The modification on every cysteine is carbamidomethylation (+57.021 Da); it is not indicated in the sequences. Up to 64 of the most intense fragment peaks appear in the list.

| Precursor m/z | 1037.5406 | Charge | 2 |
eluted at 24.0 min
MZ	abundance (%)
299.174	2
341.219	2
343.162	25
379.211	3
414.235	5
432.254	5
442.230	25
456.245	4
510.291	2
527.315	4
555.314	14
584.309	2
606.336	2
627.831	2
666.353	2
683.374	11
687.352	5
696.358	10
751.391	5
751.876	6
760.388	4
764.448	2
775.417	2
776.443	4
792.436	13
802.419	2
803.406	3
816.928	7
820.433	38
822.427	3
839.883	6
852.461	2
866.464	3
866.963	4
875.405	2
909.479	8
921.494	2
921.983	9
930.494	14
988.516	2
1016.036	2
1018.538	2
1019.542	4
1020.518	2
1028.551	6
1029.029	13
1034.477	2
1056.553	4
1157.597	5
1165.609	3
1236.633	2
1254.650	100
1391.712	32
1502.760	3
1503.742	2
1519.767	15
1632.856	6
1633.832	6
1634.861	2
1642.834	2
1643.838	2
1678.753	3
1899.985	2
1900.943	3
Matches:
1. VDQVIQHPTFGTGYVSAVR, probability 99%
Chemical formula: C93H144N26O28; Matched intensity: 85%; Bonds covered: 11 of 18; Protein: Uncharacterized protein (MXAN_3716, Q1D621); Position in protein: 153-171; Measured neutral mass: 2073.067 Da
Fragment ions: y_4+ = 432.254 | y_8+ = 852.461 | y_9+ = 909.479 | y_10+ = 1056.553 | y_11+ = 1157.597 | y_12+ = 1254.650 | y_12++ = 627.831 | y_13+ = 1391.712 | y_13++ = 696.358 | y_14+ = 1519.767 | y_14++ = 760.388 | y_15+ = 1632.856 | y_15++ = 816.928 | y_16++ = 866.464 | y_17++ = 930.494 | b_3+ = 343.162 | b_4+ = 442.230 | b_5+ = 555.314 | b_6+ = 683.374 | b_7+ = 820.433 | b_9+ = 1018.538 | b_10+ = 1165.609 | b_15+ = 1642.834 | y_12-H2O+ = 1236.633 | y_13-H2O++ = 687.352 | y_14-NH3++ = 751.876 | y_17-H2O++ = 921.494 | y_17-NH3++ = 921.983 | b_6-NH3+ = 666.353 | b_7-H2O+ = 802.419 | b_7-NH3+ = 803.406 | a_4+ = 414.235 | a_7+ = 792.436 | prec-NH3++ = 1029.029 | int QVI = 341.219 | int IQH = 379.211 | int DQVI = 456.245 | y_16++ M+1 = 866.963 | b_15+ M+1 = 1643.838

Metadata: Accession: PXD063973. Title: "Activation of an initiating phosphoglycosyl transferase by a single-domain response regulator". The sample was taken from Myxococcus xanthus DK 1622. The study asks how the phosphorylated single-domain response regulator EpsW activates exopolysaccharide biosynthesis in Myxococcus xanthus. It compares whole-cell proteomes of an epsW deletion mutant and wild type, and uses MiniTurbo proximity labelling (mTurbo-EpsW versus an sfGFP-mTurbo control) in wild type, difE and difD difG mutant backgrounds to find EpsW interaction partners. The protease used was trypsin. Acquisition: HCD on Orbitrap Exploris 480.